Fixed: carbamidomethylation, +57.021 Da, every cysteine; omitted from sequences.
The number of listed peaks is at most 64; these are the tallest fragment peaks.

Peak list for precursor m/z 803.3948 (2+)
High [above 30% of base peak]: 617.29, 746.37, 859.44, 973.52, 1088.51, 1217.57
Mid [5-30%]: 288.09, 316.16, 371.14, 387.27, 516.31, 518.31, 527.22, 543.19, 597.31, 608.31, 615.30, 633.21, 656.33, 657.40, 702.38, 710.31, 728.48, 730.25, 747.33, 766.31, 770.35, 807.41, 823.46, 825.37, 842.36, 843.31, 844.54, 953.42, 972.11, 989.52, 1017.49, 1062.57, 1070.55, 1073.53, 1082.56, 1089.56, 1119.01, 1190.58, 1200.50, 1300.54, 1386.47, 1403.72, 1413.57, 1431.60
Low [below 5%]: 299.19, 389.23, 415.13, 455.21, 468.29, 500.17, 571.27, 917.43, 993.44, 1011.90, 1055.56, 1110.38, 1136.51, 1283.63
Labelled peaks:
288.09 y2
387.27 y3
516.31 y4
617.29 y5
746.37 y6
859.44 y7
973.52 y8
1088.51 y9
1217.57 y10
1403.72 y11
702.38 y11++
389.23 b3
518.31 b4
633.21 b5
989.52 b8
1431.60 b12
1070.55 y9-H2O
1200.50 y10-NH3
371.14 b3-H2O
500.17 b4-H2O
615.30 b5-H2O
730.25 b6-NH3
843.31 b7-NH3
1073.53 b9-NH3
1300.54 b11-H2O
1413.57 b12-H2O
1089.56 y9 M+1
Peptide candidates:
  TTWEDNIETEVLR - 99%
Modified residues: none; Formula: C69H108N18O26; Error: +4.3 ppm; Explained intensity: 70%; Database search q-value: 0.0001; Residues whose order the peaks leave open: none

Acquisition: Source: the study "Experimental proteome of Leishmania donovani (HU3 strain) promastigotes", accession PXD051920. Organism of origin: Leishmania donovani. Conditions of this sample: strain: HU3; material: promastigote cells; time: mid-logarithmic growth phase; medium: RPMI with 10% fetal bovine serum and hemin. Protease used: trypsin. The instrument in this experiment was LTQ Orbitrap Velos. Fragments were measured at unit resolution, so match them within 0.5 m/z.